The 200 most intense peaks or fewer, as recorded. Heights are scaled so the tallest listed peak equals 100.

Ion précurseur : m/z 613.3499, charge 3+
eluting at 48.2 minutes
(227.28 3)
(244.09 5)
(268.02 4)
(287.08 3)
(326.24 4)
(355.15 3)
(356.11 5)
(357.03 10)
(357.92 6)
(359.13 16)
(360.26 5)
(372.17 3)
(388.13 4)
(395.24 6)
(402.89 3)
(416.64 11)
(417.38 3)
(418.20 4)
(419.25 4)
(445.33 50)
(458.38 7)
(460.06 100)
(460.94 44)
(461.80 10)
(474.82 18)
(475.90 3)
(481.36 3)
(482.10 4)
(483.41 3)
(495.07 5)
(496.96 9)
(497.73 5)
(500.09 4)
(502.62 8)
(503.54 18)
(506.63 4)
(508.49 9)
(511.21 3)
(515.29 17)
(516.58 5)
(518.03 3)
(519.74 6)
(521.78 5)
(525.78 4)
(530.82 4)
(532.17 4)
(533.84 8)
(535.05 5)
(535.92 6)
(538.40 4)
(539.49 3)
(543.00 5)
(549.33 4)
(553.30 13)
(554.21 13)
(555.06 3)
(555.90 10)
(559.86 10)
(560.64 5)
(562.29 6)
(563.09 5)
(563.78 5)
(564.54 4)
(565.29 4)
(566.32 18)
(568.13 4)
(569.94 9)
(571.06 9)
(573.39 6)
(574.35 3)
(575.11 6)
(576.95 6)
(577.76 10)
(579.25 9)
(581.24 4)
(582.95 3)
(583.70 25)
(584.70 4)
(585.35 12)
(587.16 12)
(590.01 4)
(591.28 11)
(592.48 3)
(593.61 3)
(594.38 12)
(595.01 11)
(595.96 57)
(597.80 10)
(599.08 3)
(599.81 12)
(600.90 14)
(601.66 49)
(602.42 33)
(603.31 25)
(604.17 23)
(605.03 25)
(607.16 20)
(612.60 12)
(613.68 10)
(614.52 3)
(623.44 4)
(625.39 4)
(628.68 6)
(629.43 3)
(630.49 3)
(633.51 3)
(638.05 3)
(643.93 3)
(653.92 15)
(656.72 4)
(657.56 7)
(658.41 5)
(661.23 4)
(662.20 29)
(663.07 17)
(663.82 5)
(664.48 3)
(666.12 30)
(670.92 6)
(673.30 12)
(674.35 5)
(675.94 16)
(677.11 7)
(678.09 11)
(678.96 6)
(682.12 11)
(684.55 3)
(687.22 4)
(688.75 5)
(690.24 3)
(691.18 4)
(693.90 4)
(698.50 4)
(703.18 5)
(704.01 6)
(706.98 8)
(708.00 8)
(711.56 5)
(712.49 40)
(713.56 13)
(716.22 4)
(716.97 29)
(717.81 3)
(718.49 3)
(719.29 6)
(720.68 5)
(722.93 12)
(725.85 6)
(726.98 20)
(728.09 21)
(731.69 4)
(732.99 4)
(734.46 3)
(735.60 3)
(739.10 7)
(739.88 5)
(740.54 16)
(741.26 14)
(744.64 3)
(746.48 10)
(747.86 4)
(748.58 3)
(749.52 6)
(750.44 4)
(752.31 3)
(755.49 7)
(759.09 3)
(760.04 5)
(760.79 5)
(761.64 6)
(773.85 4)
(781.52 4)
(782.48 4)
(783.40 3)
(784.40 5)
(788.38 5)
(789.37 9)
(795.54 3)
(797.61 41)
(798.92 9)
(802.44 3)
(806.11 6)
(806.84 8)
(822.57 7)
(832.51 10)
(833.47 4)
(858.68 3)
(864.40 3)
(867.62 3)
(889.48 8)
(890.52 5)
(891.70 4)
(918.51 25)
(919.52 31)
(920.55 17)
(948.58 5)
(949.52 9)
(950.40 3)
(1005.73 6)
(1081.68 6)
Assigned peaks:
* 416.64 = y(8)^2+ or b(7)^2+
* 460.06 = y(9)^2+
* 585.35 = y(6)-H2O
* 607.16 = precursor-H2O^3+
* 666.12 = y(13)^2+
* 722.93 = y(14)^2+
* 832.51 = b(7)
* 833.47 = b(7) 13C
* 918.51 = y(9)
* 919.52 = b(8)
* 920.55 = b(8) 13C
Candidates:
1. RVHNLLVSSLDTVQAGK at M+1 - outside chance
Neutral mass: 1837.028 Da (M+1 peak)

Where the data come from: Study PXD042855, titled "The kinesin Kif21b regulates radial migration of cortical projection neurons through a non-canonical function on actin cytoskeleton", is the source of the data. In terms of species, the sample is from Mus musculus. The sample: material: brain cortex; time: embryonic day 18. The protease used was trypsin. Instrument = Orbitrap Exploris 480; fragmentation = CID. Fragments were measured at unit resolution, so match them within 0.5 m/z.